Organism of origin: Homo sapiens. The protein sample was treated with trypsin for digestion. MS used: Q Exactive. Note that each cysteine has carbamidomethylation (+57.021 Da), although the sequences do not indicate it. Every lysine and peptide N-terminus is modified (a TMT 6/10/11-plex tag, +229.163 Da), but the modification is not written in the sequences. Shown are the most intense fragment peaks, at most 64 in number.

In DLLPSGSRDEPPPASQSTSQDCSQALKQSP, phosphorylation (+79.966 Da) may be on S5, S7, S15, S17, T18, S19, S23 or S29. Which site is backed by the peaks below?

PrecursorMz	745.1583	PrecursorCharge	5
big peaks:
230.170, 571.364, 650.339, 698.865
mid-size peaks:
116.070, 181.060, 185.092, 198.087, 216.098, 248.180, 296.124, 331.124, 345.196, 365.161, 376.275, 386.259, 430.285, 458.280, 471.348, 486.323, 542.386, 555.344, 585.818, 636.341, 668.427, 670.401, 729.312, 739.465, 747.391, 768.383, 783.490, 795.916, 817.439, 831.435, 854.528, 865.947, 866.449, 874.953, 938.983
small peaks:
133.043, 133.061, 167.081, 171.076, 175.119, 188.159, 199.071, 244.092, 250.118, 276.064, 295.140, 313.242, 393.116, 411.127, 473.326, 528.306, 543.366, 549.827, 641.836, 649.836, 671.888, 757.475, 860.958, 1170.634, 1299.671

S29 bears the modification, and the peptide is DLLPSGSRDEPPPASQSTSQDCSQALKQS[+79.9663]P. The ions y3 at 411.127 and y4 at 768.383 fit S29 and not S23. Looking at y3 at 411.127 and y4 at 768.383, the match is with S29, not with S19. The signal assigned to y3 at 411.127 and y4 at 768.383 is compatible with S29 and not with T18.

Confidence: almost certain
Peak labels: 116.070 is y1, 133.043 is Imm-C(cam), 185.092 is y2-H3PO4, 198.087 is SQ-H2O internal, 216.098 is SQ internal, 230.170 is cleaved tag, 244.092 is QD internal, 276.064 is DC internal, 331.124 is SQD internal, 345.196 is b1, 393.116 is y3-H2O, 411.127 is y3, 430.285 is a2, 458.280 is b2, 471.348 is LK internal, 486.323 is KQ internal, 528.306 is b8++, 542.386 is ALK internal, 543.366 is a3, 571.364 is b3, 585.818 is b9++, 650.339 is b10++, 670.401 is y4-H3PO4, 698.865 is b11++, 747.391 is b12++, 768.383 is y4, 783.490 is y5-H3PO4, 795.916 is b13++, 831.435 is b14++, 854.528 is y6-H3PO4, 865.947 is b15-H2O++, 866.449 is b15-H2O++ M+1, 874.953 is b15++, 938.983 is b16++, 1170.634 is b9, 1299.671 is b10